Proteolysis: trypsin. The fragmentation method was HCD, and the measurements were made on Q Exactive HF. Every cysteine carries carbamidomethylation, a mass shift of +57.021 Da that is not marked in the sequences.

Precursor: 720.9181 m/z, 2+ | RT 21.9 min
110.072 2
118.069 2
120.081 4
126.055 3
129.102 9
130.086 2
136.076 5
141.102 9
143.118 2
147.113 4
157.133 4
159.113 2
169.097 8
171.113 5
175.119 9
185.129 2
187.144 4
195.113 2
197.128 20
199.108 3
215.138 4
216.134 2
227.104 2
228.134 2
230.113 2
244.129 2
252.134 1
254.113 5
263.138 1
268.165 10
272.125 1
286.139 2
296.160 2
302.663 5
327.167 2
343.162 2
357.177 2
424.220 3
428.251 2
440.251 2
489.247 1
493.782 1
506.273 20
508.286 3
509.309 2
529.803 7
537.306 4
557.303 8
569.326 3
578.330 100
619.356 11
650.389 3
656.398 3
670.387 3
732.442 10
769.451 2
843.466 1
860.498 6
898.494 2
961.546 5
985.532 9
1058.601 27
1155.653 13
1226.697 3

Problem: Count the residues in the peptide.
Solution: It contains 13 residues.

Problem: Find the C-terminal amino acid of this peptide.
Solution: Arginine, written R.

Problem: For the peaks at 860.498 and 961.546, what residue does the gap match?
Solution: The interval measures 101.048 and matches threonine (T), residue mass 101.048.

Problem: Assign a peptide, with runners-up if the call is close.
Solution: LTAPPTQILPAYR, almost certain, 99%

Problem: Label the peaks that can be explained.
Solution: [(175.119, "y1+"), (506.273, "y4+"), (619.356, "y5+"), (732.442, "y6+"), (860.498, "y7+"), (961.546, "y8+"), (1058.601, "y9+"), (529.803, "y9++"), (1155.653, "y10+"), (578.330, "y10++"), (1226.697, "y11+"), (215.138, "b2+"), (489.247, "y4-NH3+"), (843.466, "y7-NH3+"), (569.326, "y10-H2O++"), (197.128, "b2-H2O+"), (268.165, "b3-H2O+"), (187.144, "a2+"), (141.102, "int(AP-CO)"), (169.097, "int(AP)"), (171.113, "int(PT-CO)"), (195.113, "int(PP)"), (199.108, "int(PT)"), (230.113, "int(TQ)"), (296.160, "int(PPT)"), (327.167, "int(PTQ)"), (424.220, "int(PPTQ)"), (440.251, "int(PTQI)"), (537.306, "int(PPTQI)"), (650.389, "int(PPTQIL)"), (136.076, "imm Y")]